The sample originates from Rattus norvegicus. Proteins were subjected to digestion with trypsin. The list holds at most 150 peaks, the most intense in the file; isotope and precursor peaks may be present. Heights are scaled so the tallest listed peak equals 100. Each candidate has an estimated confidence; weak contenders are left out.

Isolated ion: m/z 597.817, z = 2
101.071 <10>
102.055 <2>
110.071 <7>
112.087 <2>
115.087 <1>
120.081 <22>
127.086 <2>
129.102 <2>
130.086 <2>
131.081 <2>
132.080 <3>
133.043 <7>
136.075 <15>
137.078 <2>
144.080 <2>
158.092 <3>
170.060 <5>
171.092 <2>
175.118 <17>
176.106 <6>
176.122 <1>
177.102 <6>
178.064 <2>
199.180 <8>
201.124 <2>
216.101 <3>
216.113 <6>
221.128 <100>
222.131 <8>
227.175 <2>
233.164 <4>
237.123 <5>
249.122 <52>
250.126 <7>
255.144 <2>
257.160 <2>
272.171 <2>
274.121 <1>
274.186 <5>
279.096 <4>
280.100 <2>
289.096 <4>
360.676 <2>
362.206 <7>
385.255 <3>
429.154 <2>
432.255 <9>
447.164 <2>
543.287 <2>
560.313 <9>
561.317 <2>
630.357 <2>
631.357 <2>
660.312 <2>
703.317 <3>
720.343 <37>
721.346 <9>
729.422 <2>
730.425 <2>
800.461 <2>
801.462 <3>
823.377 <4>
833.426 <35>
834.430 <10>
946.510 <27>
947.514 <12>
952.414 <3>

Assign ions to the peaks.
175.12: y(1) +R
274.19: y(2) +V
432.26: y(4) +GT
560.31: y(5) +Q
720.34: y(6) +C[Carbamidomethyl]
360.68: y(6)++
833.43: y(7) +L
946.51: y(8) +L
249.12: b(2) +TF
362.21: b(3) +L
158.09: y(1)-NH3
257.16: y(2)-NH3
543.29: y(5)-NH3
703.32: y(6)-NH3
221.13: a(2)
199.18: int LL-CO
201.12: int TV
227.18: int LL
274.12: int LC[Carbamidomethyl]
289.10: int C[Carbamidomethyl]Q
447.16: int C[Carbamidomethyl]QGT
101.07: Q immonium
112.09: R-NH3 immonium
120.08: F immonium
133.04: C(cam) immonium
176.12: y(1) isotope
222.13: a(2) isotope
250.13: b(2) isotope
561.32: y(5) isotope
721.35: y(6) isotope
834.43: y(7) isotope
947.51: y(8) isotope

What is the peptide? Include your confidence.
* TFLLC[Carbamidomethyl]QGTVR, probability 99%

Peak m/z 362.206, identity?
m/z 362.206 is assigned as b(3), that is, the first 3 residues (TFL), charge 1+.

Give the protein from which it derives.
Alpha-1-B glycoprotein like 1 (A1bgl1, F1LYQ4), residues 105 to 114.

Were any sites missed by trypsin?
Zero missed sites.